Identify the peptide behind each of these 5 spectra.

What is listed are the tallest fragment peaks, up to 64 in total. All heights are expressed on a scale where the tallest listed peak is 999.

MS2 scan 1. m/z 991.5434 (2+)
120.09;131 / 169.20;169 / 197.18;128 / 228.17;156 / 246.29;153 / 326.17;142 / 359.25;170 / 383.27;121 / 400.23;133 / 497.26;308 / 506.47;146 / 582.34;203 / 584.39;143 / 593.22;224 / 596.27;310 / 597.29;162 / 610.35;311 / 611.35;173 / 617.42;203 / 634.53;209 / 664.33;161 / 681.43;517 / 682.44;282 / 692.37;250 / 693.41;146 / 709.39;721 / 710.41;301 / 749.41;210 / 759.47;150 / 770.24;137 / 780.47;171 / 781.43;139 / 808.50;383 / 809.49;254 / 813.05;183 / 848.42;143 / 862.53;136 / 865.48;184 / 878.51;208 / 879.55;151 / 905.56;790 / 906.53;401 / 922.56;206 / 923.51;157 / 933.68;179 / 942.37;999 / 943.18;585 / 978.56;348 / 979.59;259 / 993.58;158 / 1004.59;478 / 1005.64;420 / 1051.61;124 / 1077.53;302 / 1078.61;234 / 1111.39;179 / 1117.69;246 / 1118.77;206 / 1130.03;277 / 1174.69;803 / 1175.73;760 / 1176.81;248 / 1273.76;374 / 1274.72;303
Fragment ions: 246.29 y2; 359.25 y3; 506.47 y4; 634.53 y5; 749.41 y6; 905.56 y8; 1004.59 y9; 1117.69 y10; 1174.69 y11; 1273.76 y12; 942.37 y17^2; 197.18 b2; 596.27 b5; 709.39 b6; 808.50 b7; 865.48 b8; 978.56 b9; 1077.53 b10; 228.17 y2-18; 617.42 y5-17; 692.37 b6-17; 169.20 a2; 780.47 a7; 848.42 b8-17 or y7; 120.09 imm(F); 597.29 b5 13C; 693.41 b6-17 13C; 710.41 b6 13C; 809.49 b7 13C; 906.53 y8 13C; 979.59 b9 13C; 1078.61 b10 13C; 1118.77 y10 13C; 1274.72 y12 13C
Possible sequences:
1. VPC[+125.0477]GNIVGLVGVDQFLVK | 90%

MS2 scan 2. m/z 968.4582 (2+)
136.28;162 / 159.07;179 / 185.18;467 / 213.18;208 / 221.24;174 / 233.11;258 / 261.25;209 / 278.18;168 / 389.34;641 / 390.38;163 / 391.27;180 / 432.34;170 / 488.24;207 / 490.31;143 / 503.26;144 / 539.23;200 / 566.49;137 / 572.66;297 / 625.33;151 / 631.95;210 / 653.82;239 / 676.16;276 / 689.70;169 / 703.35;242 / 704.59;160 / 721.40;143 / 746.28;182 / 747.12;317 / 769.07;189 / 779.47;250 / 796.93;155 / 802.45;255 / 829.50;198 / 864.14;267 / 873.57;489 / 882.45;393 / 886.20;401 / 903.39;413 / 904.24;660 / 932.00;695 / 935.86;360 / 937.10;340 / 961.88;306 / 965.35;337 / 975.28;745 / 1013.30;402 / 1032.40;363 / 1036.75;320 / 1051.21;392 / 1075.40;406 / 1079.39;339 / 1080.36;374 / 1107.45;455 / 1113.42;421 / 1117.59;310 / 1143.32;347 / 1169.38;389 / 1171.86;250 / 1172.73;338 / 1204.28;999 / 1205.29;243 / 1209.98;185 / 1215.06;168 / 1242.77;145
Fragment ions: 432.34 y3; 503.26 y4; 703.35 y6; 802.45 y7; 873.57 y8; 1075.40 y10; 769.07 y14^2; 746.28 b6; 159.07 imm(W)
Possible sequences:
1. AVC[+125.0477]M[+15.9949]LSNTTAVAEAWAR at M+1 | 90%

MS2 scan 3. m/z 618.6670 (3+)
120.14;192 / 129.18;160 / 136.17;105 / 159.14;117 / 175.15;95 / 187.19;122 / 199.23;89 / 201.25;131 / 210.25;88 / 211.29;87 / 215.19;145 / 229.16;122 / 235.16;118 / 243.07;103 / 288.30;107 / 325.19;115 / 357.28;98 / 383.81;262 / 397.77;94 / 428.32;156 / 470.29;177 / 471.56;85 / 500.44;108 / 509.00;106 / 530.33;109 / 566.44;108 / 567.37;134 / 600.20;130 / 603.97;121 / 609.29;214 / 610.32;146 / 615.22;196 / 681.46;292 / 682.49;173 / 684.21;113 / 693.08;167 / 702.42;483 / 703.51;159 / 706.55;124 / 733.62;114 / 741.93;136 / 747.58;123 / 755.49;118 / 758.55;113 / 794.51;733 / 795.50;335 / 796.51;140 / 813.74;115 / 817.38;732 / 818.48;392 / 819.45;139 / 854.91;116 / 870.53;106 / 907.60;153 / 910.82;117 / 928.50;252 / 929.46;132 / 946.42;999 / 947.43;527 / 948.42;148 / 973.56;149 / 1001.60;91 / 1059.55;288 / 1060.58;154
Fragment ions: 175.15 y1; 288.30 y2; 702.42 y5; 817.38 y6; 946.42 y7; 1059.55 y8; 530.33 y8^2; 229.16 b2; 357.28 b3; 470.29 b4; 567.37 b5; 681.46 b7; 794.51 b8; 397.77 b8^2; 907.60 b9; 928.50 y7-18; 201.25 a2; 615.22 y4 or y10^2; 703.51 y5 13C; 795.50 b8 13C; 818.48 y6 13C; 947.43 y7 13C; 1060.58 y8 13C
Possible sequences:
1. VEKIPGGIIEDSC[+125.0477]VLR at M+1 | 90%

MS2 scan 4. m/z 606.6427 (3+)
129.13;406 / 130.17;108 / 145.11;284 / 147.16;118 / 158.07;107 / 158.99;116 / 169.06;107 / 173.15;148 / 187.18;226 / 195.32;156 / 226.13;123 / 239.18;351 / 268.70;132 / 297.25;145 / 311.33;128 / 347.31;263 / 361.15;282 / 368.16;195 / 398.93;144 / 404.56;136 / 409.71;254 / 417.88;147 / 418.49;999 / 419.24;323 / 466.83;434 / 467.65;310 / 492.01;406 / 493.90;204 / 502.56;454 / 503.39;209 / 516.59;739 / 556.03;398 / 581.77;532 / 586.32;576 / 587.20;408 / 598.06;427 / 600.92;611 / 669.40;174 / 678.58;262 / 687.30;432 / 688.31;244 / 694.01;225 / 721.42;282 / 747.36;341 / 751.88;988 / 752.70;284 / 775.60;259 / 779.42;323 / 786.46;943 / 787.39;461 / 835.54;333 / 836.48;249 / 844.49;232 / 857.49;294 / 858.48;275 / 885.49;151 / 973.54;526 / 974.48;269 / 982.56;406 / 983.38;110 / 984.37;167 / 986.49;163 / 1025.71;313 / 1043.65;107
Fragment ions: 147.16 y1; 586.32 y4; 687.30 y5; 786.46 y6; 885.49 y7; 982.56 y8; 492.01 y8^2; 268.70 b4^2; 297.25 b5^2; 721.42 b6; 361.15 b6^2; 835.54 b7; 418.49 b7^2; 466.83 b8^2; 516.59 b9^2; 669.40 y5-18; 129.13 a1 or y1-18; 688.31 y5 13C; 787.39 y6 13C; 983.38 y8 13C
Possible sequences:
1. RELHGQNPVVTPC[+125.0477]NK at M+1 | 90%

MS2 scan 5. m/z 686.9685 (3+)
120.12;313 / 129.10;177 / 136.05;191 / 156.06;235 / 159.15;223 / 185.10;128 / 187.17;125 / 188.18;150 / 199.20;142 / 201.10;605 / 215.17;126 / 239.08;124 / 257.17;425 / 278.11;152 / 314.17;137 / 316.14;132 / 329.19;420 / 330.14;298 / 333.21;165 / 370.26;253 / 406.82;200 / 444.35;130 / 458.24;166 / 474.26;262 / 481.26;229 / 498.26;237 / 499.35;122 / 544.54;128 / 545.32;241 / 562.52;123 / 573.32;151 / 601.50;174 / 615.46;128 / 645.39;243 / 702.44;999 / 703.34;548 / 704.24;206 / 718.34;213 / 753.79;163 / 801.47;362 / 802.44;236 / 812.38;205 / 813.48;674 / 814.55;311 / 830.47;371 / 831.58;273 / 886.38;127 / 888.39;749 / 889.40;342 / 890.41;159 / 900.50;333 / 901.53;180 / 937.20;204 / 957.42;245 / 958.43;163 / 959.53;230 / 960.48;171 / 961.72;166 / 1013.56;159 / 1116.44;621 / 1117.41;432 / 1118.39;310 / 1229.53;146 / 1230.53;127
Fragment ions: 156.06 y1; 257.17 y2; 129.10 y2^2; 370.26 y3; 498.26 y4; 645.39 y5; 702.44 y6; 830.47 y7; 801.47 y12^2; 329.19 b3; 458.24 b4; 545.32 b5; 888.39 b7; 1116.44 b8; 1229.53 b9; 615.46 b9^2; 481.26 y4-17; 813.48 y7-17; 120.12 imm(F); 703.34 y6 13C; 814.55 y7-17 13C; 889.40 b7 13C; 1117.41 b8 13C; 1230.53 b9 13C
Possible sequences:
1. KEAESC[+125.0477]DC[+125.0477]LQGFQLTH | 90%

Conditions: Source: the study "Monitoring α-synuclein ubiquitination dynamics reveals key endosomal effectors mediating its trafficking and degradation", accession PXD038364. Organism(s): Homo sapiens. Enzyme used for proteolysis: trypsin. Fragments were measured at unit resolution, so match them within 0.5 m/z.